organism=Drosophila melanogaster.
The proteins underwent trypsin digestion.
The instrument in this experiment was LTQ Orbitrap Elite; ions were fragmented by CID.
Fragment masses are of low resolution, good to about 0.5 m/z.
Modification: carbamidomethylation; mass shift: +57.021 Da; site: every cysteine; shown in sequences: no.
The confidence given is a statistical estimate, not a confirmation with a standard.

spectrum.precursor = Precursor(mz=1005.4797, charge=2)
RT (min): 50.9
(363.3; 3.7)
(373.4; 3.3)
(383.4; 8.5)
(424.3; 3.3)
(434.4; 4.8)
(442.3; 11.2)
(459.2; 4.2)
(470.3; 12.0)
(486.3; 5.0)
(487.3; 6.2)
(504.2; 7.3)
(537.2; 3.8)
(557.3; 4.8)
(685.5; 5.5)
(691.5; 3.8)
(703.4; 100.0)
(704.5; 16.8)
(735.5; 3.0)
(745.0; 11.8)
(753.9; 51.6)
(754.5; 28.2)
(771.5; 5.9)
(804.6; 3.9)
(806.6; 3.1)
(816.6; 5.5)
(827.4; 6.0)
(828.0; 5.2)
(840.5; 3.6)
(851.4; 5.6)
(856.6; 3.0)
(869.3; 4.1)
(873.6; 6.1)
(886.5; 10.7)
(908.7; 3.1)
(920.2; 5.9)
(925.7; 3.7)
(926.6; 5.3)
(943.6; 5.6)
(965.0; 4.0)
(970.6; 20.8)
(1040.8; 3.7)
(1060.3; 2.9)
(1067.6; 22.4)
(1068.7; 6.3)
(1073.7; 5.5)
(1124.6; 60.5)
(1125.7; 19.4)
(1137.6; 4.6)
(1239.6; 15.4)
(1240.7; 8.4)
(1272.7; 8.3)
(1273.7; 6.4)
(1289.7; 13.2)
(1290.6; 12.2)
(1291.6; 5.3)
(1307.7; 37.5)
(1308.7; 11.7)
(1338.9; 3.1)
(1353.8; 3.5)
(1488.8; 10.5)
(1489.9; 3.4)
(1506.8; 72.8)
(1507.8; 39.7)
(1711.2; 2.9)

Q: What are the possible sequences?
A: GNQGFPGLDGPPGLPGDASEK - 99%

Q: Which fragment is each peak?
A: y3 (363.3) | y4 (434.4) | b5-H2O (486.3) | b5-NH3 (487.3) | b5 (504.2) | y7 (703.4) | y7 isotope (704.5) | y16-H2O²⁺ (745.0) | y16²⁺ (753.9) | b8 (771.5) | y8 (816.6) | y17²⁺ (827.4) | b9 (886.5) | y19²⁺ (920.2) | b10-NH3 (926.6) | b10 (943.6) | y10 (970.6) | y11 (1067.6) | y11 isotope (1068.7) | y12 (1124.6) | y12 isotope (1125.7) | b12 (1137.6) | y13 (1239.6) | y13 isotope (1240.7) | b14-H2O (1289.7) | b14 (1307.7) | b14 isotope (1308.7) | y16-H2O (1488.8) | y16 (1506.8) | y16 isotope (1507.8)

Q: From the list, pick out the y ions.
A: y3, y4, y7, y8, y10, y11, y12, y13, y16, y17 and y19.

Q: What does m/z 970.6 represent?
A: Ion y10 is the peak at m/z 970.6: the last 10 residues (PGLPGDASEK), charge 1+.

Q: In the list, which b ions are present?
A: b5, b8, b9, b10, b12 and b14.